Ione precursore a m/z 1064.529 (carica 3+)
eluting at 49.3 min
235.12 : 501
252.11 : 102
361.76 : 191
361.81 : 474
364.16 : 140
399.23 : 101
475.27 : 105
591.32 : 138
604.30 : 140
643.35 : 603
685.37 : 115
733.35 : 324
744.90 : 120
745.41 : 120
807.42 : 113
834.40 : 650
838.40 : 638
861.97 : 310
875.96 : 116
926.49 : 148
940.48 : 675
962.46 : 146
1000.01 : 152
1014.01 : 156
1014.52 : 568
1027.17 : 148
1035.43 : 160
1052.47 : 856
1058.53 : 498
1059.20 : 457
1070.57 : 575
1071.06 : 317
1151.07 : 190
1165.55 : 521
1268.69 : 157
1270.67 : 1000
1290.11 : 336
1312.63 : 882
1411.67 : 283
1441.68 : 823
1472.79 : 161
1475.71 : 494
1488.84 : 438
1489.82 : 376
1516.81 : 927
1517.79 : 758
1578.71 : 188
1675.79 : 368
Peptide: IKELESSRPVETFPHEFLW(+31.99)TEEVNSR (prob. 90%)
PTMs: dioxidation on W19
Formula: C142H215N37O47
Calculated mass: 3190.5571 Da
Intensity explained: 61%
Backbone bonds with an ion: 14 of 25
Source protein: PH domain-containing protein DDB_G0275795 (DDB_G0275795, Q1ZXL0)
Protein's organism: Dictyostelium discoideum
Order not shown by the fragments: I1-K2, E3-E5, S6-E11, V23-R26
Identified fragments: 235.12 = internal PH; 364.16 = internal PHE; 475.27 = y4; 604.30 = y5; 685.37 = b12^2; 733.35 = y6; 807.42 = b14^2; 834.40 = y7; 838.40 = y13^2; 875.96 = b15^2; 926.49 = b8-NH3; 940.48 = b16^2; 962.46 = y15^2; 1014.01 = b17^2; 1035.43 = y8-NH3; 1052.47 = y8; 1058.53 = p-H2O^3; 1070.57 = b18^2; 1165.55 = y9; 1268.69 = b11; 1290.11 = y21^2; 1312.63 = y10; 1441.68 = y11; 1475.71 = y24^2; 1516.81 = b13; 1578.71 = y12; 1675.79 = y13

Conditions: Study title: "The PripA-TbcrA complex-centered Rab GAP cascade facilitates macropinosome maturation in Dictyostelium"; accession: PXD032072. Species of origin: Dictyostelium discoideum. The digestion used trypsin. Instrument and fragmentation method: Q Exactive, HCD.